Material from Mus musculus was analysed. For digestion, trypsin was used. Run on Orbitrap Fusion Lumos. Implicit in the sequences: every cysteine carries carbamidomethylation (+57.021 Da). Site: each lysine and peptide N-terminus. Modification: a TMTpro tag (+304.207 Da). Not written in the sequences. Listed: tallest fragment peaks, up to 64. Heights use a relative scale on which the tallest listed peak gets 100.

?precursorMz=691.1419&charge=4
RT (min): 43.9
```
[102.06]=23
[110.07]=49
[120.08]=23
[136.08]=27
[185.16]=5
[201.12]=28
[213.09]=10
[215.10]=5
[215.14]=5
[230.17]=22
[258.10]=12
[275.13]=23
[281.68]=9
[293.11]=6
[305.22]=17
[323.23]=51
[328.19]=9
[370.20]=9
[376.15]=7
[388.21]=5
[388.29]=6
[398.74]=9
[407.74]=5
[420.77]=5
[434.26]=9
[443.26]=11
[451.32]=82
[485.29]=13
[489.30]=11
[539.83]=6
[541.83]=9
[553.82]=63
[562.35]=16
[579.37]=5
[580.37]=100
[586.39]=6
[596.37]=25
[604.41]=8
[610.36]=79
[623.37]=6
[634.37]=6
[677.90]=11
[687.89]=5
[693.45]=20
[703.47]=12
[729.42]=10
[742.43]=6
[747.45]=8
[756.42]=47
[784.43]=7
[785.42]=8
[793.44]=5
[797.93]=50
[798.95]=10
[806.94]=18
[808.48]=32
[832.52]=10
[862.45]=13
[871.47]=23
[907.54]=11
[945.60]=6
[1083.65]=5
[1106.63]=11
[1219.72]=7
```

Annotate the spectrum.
[(451.32, "y1"), (580.37, "y2"), (693.45, "y3"), (808.48, "y4"), (907.54, "y5"), (489.30, "b6(2+)"), (1106.63, "b7"), (553.82, "b7(2+)"), (1219.72, "b8"), (610.36, "b8(2+)"), (756.42, "b10(2+)"), (806.94, "b11(2+)"), (871.47, "b12(2+)"), (562.35, "y2-H2O"), (281.68, "y2-H2O(2+)"), (797.93, "b11-H2O(2+)"), (862.45, "b12-H2O(2+)"), (215.10, "internal-VD"), (215.14, "internal-IT"), (293.11, "internal-YE"), (328.19, "internal-LVD"), (102.06, "Imm-E"), (110.07, "Imm-H"), (136.08, "Imm-Y"), (305.22, "tag ion")]

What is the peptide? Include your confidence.
* HHITIAEIYETELVDIEK: very high

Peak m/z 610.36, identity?
The m/z 610.36 peak is b8(2+), meaning the first 8 residues (HHITIAEI), charge 2+.

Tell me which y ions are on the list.
y1, y2, y3, y4 and y5.

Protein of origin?
Beta-soluble NSF attachment protein (Napb, P28663), residues 123 to 140.

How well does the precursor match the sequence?
Compared with the calculated m/z (691.1371), the error amounts to +6.9 ppm.